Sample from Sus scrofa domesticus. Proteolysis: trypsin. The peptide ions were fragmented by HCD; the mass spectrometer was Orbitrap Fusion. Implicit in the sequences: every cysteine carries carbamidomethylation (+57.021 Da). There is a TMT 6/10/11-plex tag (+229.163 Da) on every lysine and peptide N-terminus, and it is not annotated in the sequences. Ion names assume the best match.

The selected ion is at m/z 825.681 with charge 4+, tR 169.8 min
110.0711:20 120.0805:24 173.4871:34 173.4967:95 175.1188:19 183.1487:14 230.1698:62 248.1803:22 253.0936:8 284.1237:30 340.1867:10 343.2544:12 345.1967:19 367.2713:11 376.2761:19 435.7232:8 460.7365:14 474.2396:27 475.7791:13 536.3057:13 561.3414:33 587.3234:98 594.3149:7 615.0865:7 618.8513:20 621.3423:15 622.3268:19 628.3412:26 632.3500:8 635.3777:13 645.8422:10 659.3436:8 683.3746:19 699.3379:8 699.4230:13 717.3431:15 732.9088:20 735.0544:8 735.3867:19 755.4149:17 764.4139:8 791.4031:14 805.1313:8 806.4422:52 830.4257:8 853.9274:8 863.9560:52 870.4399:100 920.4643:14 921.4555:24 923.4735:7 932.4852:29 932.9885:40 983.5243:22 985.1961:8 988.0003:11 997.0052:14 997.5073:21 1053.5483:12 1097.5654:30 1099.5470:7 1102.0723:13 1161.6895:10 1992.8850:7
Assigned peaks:
- 376.2761: y1
- 536.3057: y2
- 635.3777: y3
- 764.4139: y4
- 561.3414: y5^2
- 618.8513: y6^2
- 683.3746: y7^2
- 732.9088: y8^2
- 806.4422: y9^2
- 863.9560: y10^2
- 932.4852: y11^2
- 997.0052: y12^2
- 1053.5483: y13^2
- 1102.0723: y14^2
- 735.0544: y14^3
- 345.1967: b1
- 474.2396: b2
- 587.3234: b3
- 755.4149: b5
- 870.4399: b6
- 983.5243: b7
- 1097.5654: b8
- 923.4735: y11-18^2
- 988.0003: y12-18^2
- 253.0936: HD internal
- 284.1237: PAD internal
- 340.1867: ELP internal
- 110.0711: imm H
- 120.0805: imm F
- 230.1698: cleaved tag
- 735.3867: y14^3 13C
- 932.9885: y11^2 13C
- 997.5073: y12^2 13C
Potential peptides:
1. DELPADLNPLEHDFVEDKEVCK (confidence 0.99)
Calculated mass: 3298.7000 Da
Matched intensity: 65%
Residues whose order the peaks leave open: P4-A5